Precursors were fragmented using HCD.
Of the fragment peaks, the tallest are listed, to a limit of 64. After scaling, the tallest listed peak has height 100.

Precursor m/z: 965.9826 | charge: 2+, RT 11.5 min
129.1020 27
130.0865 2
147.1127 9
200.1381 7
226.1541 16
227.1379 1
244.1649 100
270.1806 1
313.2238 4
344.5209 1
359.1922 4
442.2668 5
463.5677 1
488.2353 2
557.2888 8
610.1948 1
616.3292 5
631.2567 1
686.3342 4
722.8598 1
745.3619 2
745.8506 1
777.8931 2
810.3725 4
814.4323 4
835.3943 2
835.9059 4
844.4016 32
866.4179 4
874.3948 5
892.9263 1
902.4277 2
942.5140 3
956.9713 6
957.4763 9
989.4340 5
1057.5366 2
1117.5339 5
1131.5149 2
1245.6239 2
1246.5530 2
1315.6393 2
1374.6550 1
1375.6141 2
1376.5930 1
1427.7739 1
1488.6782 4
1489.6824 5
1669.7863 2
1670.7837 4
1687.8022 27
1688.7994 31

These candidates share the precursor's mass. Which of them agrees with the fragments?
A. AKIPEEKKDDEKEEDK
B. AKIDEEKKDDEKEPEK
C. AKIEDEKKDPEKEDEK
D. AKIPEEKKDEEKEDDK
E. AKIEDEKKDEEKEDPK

E fits best.

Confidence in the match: 99%
Annotated peaks: 129.1020 is y1-H2O | 130.0865 is y1-NH3 | 147.1127 is y1 | 200.1381 is b2 | 226.1541 is y2-H2O | 227.1379 is y2-NH3 | 244.1649 is y2 | 313.2238 is b3 | 359.1922 is y3 | 442.2668 is b4 | 488.2353 is y4 | 557.2888 is b5 | 616.3292 is y5 | 686.3342 is b6 | 745.3619 is y6 | 777.8931 is b13-H2O++ | 814.4323 is b7 | 835.3943 is b14-H2O++ | 835.9059 is b14-NH3++ | 844.4016 is b14++ | 866.4179 is y14++ | 892.9263 is b15++ | 942.5140 is b8 | 956.9713 is p-H2O++ | 957.4763 is p-NH3++ | 989.4340 is y8 | 1057.5366 is b9 | 1117.5339 is y9 | 1245.6239 is y10 | 1315.6393 is b11 | 1374.6550 is y11 | 1489.6824 is y12 | 1669.7863 is b14-H2O | 1670.7837 is b14-NH3 | 1687.8022 is b14 | 1688.7994 is b14 iso1